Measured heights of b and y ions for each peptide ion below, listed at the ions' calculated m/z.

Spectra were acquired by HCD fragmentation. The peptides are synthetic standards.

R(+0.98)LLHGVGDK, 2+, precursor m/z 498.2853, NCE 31
147.1128 32 y_1+
262.1397 8 y_2+
271.1765 12 b_2+
306.6586 44 y_6++
319.1612 26 y_3+
363.2007 48 y_7++
384.2605 6 b_3+
418.2296 10 y_4+
419.7427 57 y_8++
475.2511 90 y_5+
521.3195 4 b_4+
578.3409 2 b_5+
612.3100 100 y_6+
677.4093 2 b_6+
725.3940 84 y_7+
838.4781 36 y_8+
849.4577 5 b_8+

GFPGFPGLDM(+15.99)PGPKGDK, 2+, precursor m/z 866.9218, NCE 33
147.1128 6 y_1+
205.0972 6 b_2+
262.1397 3 y_2+
302.1499 50 b_3+
319.1612 13 y_3+
359.1714 24 b_4+
447.2562 1 y_4+
506.2398 21 b_5+
544.3090 10 y_5+
565.7792 3 y_11++
601.3304 8 y_6+
603.2925 1 b_6+
614.3055 83 y_12++
687.8397 18 y_13++
698.3832 49 y_7+
716.3505 5 y_14++
764.8768 75 y_15++
845.4186 28 y_8+
960.4455 12 y_9+
1073.5295 4 y_10+
1130.5510 13 y_11+
1227.6038 100 y_12+
1374.6722 3 y_13+
1431.6937 6 y_14+
1528.7465 3 y_15+

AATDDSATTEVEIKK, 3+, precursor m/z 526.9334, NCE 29
143.0815 49 b_2+
147.1128 13 y_1+
244.1292 4 b_3+
275.2078 17 y_2+
308.7050 2 y_5++
388.2918 15 y_3+
423.7502 11 y_7++
474.2740 9 y_8++
509.7926 9 y_9++
517.3344 21 y_4+
553.3086 17 y_10++
610.8221 43 y_11++
616.4028 30 y_5+
668.3356 38 y_12++
718.8594 100 y_13++
745.4454 30 y_6+
754.3779 15 y_14++
846.4931 38 y_7+
947.5408 43 y_8+
1018.5779 17 y_9+
1105.6100 11 y_10+
1220.6368 6 y_11+

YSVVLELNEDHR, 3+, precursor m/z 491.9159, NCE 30
175.1190 44 y_1+
251.1026 49 b_2+
312.1779 93 y_2+
350.1711 7 b_3+
392.1908 23 y_6++
427.2048 19 y_3+
456.7121 36 y_7++
513.2542 100 y_8++
556.2474 25 y_4+
562.7884 65 y_9++
612.3226 33 y_10++
655.8386 36 y_11++
670.2903 84 y_5+
783.3744 93 y_6+
912.4170 76 y_7+
1025.5011 66 y_8+
1124.5695 8 y_9+

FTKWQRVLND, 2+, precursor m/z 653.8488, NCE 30
134.0448 4 y_1+
248.0877 18 y_2+
249.1234 16 b_2+
361.1718 11 y_3+
377.2183 7 b_3+
424.2323 5 b_6++
529.7907 70 y_8++
563.2977 14 b_4+
580.3146 26 y_9++
587.3300 18 b_9++
616.3413 19 y_5+
744.3999 35 y_6+
847.4573 7 b_6+
930.4792 100 y_7+
946.5258 7 b_7+
1058.5741 23 y_8+
1059.6099 23 b_8+

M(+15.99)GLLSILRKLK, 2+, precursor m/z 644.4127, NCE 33
147.1128 28 y_1+
205.0641 51 b_2+
260.1969 12 y_2+
318.1482 90 b_3+
388.2918 6 y_3+
431.2323 7 b_4+
485.8422 11 y_8++
514.8179 2 b_9++
518.2643 3 b_5+
542.3843 10 y_9++
544.3929 12 y_4+
570.8950 6 y_10++
571.3599 16 b_10++
657.4770 26 y_5+
770.5611 25 y_6+
857.5931 100 y_7+
900.5335 3 b_8+
970.6772 82 y_8+
1028.6285 7 b_9+
1083.7612 8 y_9+
1140.7827 11 y_10+

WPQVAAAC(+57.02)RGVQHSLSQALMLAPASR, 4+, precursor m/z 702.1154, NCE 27
175.1190 6 y_1+
215.6241 8 y_4++
251.1426 2 y_5++
262.1510 1 y_2+
284.1393 4 b_2+
307.6847 2 y_6++
333.1881 2 y_3+
373.2049 7 y_7++
412.1979 2 b_3+
430.2408 76 y_4+
501.2780 60 y_5+
516.9211 4 b_14+++
549.2691 1 b_10++
554.6158 1 b_15+++
582.3035 2 b_5+
583.6265 5 b_16+++
614.3621 57 y_6+
626.3127 20 b_17+++
649.9917 100 b_18+++
687.6864 38 b_19+++
718.3737 3 y_20+++
724.3777 3 b_7+
731.3621 16 b_13++
742.0528 1 y_21+++
745.4025 55 y_7+
769.0613 4 b_21+++
774.8781 4 b_14++
792.7403 4 b_22+++
798.7546 2 y_23+++
805.4276 2 y_15++
831.4201 7 b_15++
841.4408 5 y_24+++
858.4866 21 y_8+
873.7917 7 y_25+++
874.9361 5 b_16++
929.5237 10 y_9+
938.9654 8 b_17++
974.4839 33 b_18++
1031.0260 28 b_19++
1057.5823 2 y_10+
1096.5463 11 b_20++
1097.5309 10 b_10+
1144.6143 4 y_11+
1148.0941 1 y_22++
1188.6068 3 b_22++

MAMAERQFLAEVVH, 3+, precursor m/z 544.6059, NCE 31
156.0768 100 y_1+
203.0849 31 b_2+
255.1452 24 y_2+
334.1254 4 b_3+
354.2136 6 y_3+
409.6860 2 b_7++
483.2562 6 y_4+
549.8063 3 y_9++
554.2933 15 y_5+
614.3276 9 y_10++
649.8462 32 y_11++
667.3774 6 y_6+
715.3665 58 y_12++
750.8850 40 y_13++
818.3647 4 b_7+
965.4332 4 b_8+
1078.5172 2 b_9+

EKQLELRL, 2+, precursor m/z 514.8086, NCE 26
132.1019 1 y_1+
258.1448 8 b_2+
288.2030 8 y_2+
386.2034 16 b_3+
401.2871 26 y_3+
449.2613 20 b_7++
450.2873 24 y_7++
499.2875 5 b_4+
530.3297 35 y_4+
628.3301 4 b_5+
643.4138 59 y_5+
741.4141 1 b_6+
771.4723 100 y_6+

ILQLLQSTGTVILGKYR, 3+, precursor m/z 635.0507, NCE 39
175.1190 24 y_1+
227.1754 59 b_2+
262.1530 1 y_4++
318.6950 6 y_5++
338.1823 11 y_2+
355.2340 100 b_3+
375.2371 5 y_6++
424.7713 4 y_7++
466.2773 15 y_3+
468.3181 15 b_4+
475.2951 3 y_8++
503.8058 7 y_9++
523.2987 99 y_4+
554.3297 7 y_10++
581.4021 3 b_5+
597.8457 13 y_11++
636.3828 94 y_5+
661.8750 8 y_12++
718.4170 5 y_13++
749.4669 80 y_6+
774.9590 2 y_14++
848.5353 37 y_7+
949.5829 17 y_8+
1006.6044 52 y_9+
1107.6521 37 y_10+
1194.6841 70 y_11+
1322.7427 21 y_12+
1435.8268 11 y_13+
1548.9108 1 y_14+

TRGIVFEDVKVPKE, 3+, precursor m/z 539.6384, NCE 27
148.0604 76 y_1+
187.1077 3 y_3++
264.1686 3 b_5++
276.1554 12 y_2+
300.6894 15 y_5++
337.7029 6 b_6++
350.2236 100 y_6++
373.2082 68 y_3+
402.2242 12 b_7++
407.7371 24 y_7++
428.2616 24 b_4+
459.7376 18 b_8++
472.2766 53 y_4+
527.3300 94 b_5+
545.7926 21 y_9++
573.3193 9 b_10++
600.3715 35 y_5+
622.8535 62 b_11++
671.3799 18 b_12++
674.3984 47 b_6+
680.3796 6 y_12++
699.4399 15 y_6+
735.4274 50 b_13++
803.4410 24 b_7+
814.4669 29 y_7+
918.4680 100 b_8+
943.5095 15 y_8+
1017.5364 29 b_9+
1090.5779 6 y_9+
1145.6313 6 b_10+
1244.6997 24 b_11+